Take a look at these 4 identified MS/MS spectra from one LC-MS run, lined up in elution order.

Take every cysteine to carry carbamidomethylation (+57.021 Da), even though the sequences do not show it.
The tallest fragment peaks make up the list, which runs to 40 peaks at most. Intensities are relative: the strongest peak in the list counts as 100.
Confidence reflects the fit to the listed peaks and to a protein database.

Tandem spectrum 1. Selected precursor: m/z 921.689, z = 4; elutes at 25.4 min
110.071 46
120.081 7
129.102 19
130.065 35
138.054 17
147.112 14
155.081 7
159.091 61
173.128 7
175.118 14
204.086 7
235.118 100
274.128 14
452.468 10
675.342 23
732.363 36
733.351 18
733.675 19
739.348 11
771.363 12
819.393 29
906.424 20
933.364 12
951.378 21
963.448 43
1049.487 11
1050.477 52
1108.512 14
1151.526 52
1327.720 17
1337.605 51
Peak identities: y1 +R at 175.118; y7 at 675.342; y8 +G at 732.363; y9 +S at 819.393; y10 +S at 906.424; y11 +G at 963.448; y12 +S at 1050.477; y13 +T at 1151.526; y14 +W at 1337.605; b2 +HP at 235.118; b10 at 951.378; b3-H2O at 274.128; b10-H2O at 933.364; b24-H2O 2+ at 1108.512; PG internal at 155.081; immonium H at 110.071; immonium W at 159.091
Peptide: HPGSSEPGSDGPRKPGSSGTLSASIWTSGSSGPGSASTR, highly likely, 90%

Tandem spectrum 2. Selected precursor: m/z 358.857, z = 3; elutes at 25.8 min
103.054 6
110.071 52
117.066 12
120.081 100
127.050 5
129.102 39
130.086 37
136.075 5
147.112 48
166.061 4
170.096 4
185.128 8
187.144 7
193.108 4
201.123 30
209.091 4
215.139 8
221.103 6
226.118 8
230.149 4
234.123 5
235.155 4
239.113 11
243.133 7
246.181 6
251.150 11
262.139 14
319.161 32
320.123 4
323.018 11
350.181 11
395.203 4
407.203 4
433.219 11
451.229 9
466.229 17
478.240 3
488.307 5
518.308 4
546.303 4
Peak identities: y1 +K at 147.112; y2 +D at 262.139; b2 +IT at 215.139; y1-H2O at 129.102; y1-NH3 at 130.086; a2 at 187.144; TH-H2O internal at 221.103; TH internal at 239.113; HI internal at 251.150; immonium H at 110.071; immonium F at 120.081
Peptide: ITHINFSDK, highly likely, 85%
From protein: Protein phosphatase 1 regulatory subunit 42 (PPP1R42, A0A9L0SP65)

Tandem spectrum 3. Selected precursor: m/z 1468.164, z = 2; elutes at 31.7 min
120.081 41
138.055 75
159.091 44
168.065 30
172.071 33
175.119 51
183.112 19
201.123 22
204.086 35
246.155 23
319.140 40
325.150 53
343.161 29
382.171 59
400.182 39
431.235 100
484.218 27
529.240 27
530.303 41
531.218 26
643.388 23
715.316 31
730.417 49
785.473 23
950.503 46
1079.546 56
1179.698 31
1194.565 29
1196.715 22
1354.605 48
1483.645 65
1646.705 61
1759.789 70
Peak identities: y1 +R at 175.119; y2 +A at 246.155; y4 +GQ at 431.235; y5 +V at 530.303; y6 +L at 643.388; y7 +S at 730.417; y9 +GY at 950.503; y10 +E at 1079.546; y11 +D at 1194.565; y12 +C at 1354.605; y13 +E at 1483.645; y14 +Y at 1646.705; y15 +L at 1759.789; b3 +EVN at 343.161; b4 +G at 400.182; b3-H2O at 325.150; b4-H2O at 382.171; b5-H2O at 529.240; b6-H2O at 715.316; a2 at 201.123; NG internal at 172.071; NGF internal at 319.140; WTNE internal at 531.218; immonium F at 120.081; immonium W at 159.091
Peptide: EVNGFWTNEVLYECDEGYSLVGQAR, almost certain, 99%
From protein: Complement component 4 binding protein alpha (C4BPA, A0A3Q2HVB6)

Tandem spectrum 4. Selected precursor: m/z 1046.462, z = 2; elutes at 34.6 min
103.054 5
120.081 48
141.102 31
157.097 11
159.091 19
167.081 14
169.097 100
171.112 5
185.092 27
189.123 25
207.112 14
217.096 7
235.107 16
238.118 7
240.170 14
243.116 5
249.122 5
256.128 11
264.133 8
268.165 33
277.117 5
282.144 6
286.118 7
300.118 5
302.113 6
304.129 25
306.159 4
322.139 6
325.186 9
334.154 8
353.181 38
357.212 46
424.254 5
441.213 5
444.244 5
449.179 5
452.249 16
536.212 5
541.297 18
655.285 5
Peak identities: y2 +VA at 189.123; y4 +PA at 357.212; y5 +S at 444.244; y6 +P at 541.297; b2 +FS at 235.107; b3 +S at 322.139; b5 +FW at 655.285; y2-H2O at 171.112; b2-H2O at 217.096; b3-H2O at 304.129; a2 at 207.112; SPA-H2O internal at 238.118; SPA internal at 256.128; PSP-H2O internal at 264.133; PAV internal at 268.165; PSP internal at 282.144; PSPA internal at 353.181; FWD internal at 449.179; PSPAV internal at 452.249; SFWD internal at 536.212; immonium F at 120.081; immonium W at 159.091
Peptide: FSSFWDSTFEDTTPSPAVA, highly likely, 90%
From protein: Apolipoprotein C-III (APOC3, P0DN28)

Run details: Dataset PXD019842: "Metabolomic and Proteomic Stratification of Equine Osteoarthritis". Sample origin: Equus caballus. Synovial fluid from horses with varying osteoarthritis severity was analysed by label-free proteomics, both native and after ProteoMiner depletion. The study aims to find protein markers that stratify osteoarthritis severity. The proteins were cleaved with trypsin. The data come from Q Exactive.